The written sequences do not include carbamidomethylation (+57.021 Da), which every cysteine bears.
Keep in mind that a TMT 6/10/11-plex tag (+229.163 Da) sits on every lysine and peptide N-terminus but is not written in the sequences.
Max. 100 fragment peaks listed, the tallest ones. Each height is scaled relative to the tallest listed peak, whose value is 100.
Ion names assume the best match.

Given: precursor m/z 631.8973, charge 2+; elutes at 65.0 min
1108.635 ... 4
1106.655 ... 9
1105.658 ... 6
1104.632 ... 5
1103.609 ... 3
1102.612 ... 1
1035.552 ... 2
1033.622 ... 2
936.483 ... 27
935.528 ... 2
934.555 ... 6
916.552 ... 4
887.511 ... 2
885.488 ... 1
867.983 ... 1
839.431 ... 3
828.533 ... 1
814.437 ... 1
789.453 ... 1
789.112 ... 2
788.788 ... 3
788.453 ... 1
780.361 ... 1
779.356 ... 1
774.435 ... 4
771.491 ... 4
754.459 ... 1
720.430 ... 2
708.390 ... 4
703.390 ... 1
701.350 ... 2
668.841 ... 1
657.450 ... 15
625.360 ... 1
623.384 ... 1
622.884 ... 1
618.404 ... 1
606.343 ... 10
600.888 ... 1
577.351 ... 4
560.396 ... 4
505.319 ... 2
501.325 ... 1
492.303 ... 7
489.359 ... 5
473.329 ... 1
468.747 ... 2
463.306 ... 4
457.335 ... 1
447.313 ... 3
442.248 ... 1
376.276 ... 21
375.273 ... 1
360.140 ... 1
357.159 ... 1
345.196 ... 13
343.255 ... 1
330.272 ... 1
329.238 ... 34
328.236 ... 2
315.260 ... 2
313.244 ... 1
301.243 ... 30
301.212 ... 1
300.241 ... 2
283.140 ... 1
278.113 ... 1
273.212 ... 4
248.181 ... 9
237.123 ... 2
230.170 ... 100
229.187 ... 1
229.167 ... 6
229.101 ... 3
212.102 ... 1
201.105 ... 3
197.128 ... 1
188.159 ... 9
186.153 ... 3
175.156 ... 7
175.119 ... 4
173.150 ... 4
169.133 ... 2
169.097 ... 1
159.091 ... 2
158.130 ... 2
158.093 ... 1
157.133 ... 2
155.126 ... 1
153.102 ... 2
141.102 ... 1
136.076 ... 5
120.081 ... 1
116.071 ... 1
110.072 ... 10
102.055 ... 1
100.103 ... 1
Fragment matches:
- 136.076: Y immonium
- 230.170: whole tag
- 283.140: internal NPA
- 301.243: a1
- 329.238: b1
- 376.276: y1
- 489.359: y2
- 492.303: b2
- 560.396: y3
- 606.343: b3
- 623.384: precursor-17^2
- 657.450: y4
- 703.390: b4
- 754.459: y5-17
- 771.491: y5
- 774.435: b5
- 887.511: b6
- 934.555: y6
Proposed sequence: VYNPALK (prob. 99%)
Chemical formula: C54[13C]8H101N11[15N]2O14
Error: +0.0 ppm
Matched intensity: 52%
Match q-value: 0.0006
Protein's organism: Bos taurus
Specificity: one end was not made by the enzyme

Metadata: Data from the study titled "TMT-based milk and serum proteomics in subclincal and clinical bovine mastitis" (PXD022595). Source species: Bos taurus. The sample: material: serum. The protein sample was treated with trypsin for digestion. Instrument: Q Exactive.